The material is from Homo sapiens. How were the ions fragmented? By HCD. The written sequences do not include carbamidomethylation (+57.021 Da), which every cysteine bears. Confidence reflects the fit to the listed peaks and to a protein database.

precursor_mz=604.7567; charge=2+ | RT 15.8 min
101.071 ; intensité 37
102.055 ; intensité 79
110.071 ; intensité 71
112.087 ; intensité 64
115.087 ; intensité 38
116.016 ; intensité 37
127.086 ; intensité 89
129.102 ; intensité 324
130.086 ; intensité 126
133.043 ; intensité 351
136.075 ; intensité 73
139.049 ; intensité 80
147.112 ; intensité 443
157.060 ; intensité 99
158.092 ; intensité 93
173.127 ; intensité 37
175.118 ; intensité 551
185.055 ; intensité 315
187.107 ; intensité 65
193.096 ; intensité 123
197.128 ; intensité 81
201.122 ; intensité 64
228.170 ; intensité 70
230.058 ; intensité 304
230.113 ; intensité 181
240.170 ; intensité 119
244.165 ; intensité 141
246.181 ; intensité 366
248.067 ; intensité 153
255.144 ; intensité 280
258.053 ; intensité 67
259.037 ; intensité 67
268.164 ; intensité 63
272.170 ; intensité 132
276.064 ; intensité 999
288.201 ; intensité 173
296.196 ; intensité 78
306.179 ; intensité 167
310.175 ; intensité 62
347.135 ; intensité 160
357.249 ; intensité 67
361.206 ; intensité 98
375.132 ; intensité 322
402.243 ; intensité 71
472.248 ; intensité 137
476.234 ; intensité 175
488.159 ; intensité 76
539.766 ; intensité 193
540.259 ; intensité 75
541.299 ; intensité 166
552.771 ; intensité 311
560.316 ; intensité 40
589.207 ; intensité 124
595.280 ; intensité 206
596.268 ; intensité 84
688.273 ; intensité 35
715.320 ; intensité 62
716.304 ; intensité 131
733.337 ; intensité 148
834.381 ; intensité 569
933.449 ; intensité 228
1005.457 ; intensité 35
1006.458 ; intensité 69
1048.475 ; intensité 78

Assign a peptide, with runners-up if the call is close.
  CDVTQEDDVK | near certain

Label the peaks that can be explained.
276.06  b(2)
834.38  y(7)
147.11  y(1)
246.18  y(2)
133.04  a(1)
129.10  y(1)-H2O
375.13  b(3)
933.45  y(8)
230.11  internal-TQ
476.23  y(4)
347.14  a(3)
248.07  a(2)
733.34  y(6)
716.30  y(6)-NH3
130.09  y(1)-NH3
361.21  y(3)
102.06  imm(E)
1048.48  y(9)
488.16  internal-QEDD
228.17  y(2)-H2O
258.05  b(2)-H2O
201.12  internal-VT
715.32  y(6)-H2O
101.07  imm(Q)
173.13  internal-VT-CO

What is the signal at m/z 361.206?
The annotation at m/z 361.206 is y(3), which stands for the last 3 residues (DVK), charge 1+.

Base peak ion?
The peak at m/z 276.064 is b(2): the first 2 residues (CD), charge 1+.